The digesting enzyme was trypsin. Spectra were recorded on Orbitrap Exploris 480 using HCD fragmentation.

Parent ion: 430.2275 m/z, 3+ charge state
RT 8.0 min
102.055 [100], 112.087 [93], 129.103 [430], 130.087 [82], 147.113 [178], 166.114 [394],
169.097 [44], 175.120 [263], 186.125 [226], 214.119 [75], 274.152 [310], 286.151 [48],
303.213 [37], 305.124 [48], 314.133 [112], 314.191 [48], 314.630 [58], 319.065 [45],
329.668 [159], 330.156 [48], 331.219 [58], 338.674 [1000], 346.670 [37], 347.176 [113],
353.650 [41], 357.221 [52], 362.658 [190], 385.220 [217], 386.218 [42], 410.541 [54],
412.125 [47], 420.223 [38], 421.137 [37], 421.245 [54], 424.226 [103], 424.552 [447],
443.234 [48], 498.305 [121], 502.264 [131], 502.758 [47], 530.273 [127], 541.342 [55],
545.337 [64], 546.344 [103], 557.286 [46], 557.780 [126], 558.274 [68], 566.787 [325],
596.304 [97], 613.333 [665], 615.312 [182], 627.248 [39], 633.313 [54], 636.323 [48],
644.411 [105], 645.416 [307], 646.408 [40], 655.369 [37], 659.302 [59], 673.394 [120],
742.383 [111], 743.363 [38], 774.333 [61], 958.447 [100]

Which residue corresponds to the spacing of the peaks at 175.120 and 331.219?
The gap is 156.099, which matches arginine (R), residue mass 156.101.

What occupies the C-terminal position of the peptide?
R, that is, arginine.

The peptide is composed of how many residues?
The peptide is 10 residues long.

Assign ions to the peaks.
102.055 immonium E
112.087 immonium R-NH3
166.114 y2(2+)
175.120 y1
274.152 y4(2+)
286.151 b2
314.191 y2-NH3
329.668 y5-H2O(2+)
330.156 y5-NH3(2+)
331.219 y2
338.674 y5(2+)
385.220 b3
424.226 parent-H2O(3+)
424.552 parent-NH3(3+)
443.234 y3-NH3
498.305 b4
502.264 y8(2+)
530.273 y4-NH3
557.780 b9(2+)
558.274 y9-NH3(2+)
566.787 y9(2+)
596.304 b5-NH3
613.333 b5
742.383 b6
958.447 b8

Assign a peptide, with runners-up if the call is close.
{"REVLDESERR": 0.99}

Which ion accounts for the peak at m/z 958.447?
Assignment for m/z 958.447: b8, i.e. the first 8 residues (REVLDESE), charge 1+.

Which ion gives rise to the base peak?
Peak m/z 338.674 -> y5(2+): the last 5 residues (ESERR), charge 2+.

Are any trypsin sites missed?
The chain stayed uncut after R1 and R9, which makes 2.

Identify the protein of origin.
Phenylacetate-coenzyme A ligase, putative (DVU_3253, Q726B2, Nitratidesulfovibrio vulgaris), residues 14 to 23.